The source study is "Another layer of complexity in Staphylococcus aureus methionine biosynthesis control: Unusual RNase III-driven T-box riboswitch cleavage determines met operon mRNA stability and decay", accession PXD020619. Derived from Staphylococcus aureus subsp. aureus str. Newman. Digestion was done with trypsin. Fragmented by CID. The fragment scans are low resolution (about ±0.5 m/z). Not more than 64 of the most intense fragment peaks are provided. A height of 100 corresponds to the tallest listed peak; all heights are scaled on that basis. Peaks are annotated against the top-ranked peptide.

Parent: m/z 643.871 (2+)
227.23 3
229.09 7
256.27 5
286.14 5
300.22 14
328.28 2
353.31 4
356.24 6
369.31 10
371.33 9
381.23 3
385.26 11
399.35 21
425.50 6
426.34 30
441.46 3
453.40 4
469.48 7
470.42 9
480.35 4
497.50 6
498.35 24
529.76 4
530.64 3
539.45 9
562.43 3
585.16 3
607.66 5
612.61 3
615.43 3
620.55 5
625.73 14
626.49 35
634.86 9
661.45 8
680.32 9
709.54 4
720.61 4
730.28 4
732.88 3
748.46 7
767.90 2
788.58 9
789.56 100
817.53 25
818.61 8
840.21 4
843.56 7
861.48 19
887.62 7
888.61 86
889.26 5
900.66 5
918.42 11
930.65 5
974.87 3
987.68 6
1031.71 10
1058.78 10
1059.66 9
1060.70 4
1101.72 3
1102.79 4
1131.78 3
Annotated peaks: y(2) = 256.27; y(3) = 369.31; y(4) = 426.34; y(5) = 539.45; y(6) = 626.49; y(7) = 789.56; y(8) = 888.61; y(9) = 987.68; y(10) = 1058.78; b(2) = 229.09; b(3) = 300.22; b(4) = 399.35; b(5) = 498.35; b(6) = 661.45; b(7) = 748.46; b(8) = 861.48; b(10) = 1031.71; b(11) = 1102.79; b(4)-H2O = 381.23; b(5)-H2O = 480.35; b(8)-H2O = 843.56; b(9)-H2O = 900.66; a(4) = 371.33; a(5) = 470.42; precursor-H2O²⁺ = 634.86
Sequences that fit:
- LDAVVYSLGLAR[Label:13C(6)15N(4)] [99%]
Modifications: a heavy SILAC label on R12
Molecular formula: C52[13C]6H97N11[15N]4O17
Bonds covered: 10 of 11
From protein: Small ribosomal subunit protein uS4 (rpsD, A6QHQ3)
Residues: 94-105
Precursor neutral mass: 1285.727 Da
Residues the ladder does not order: L1-D2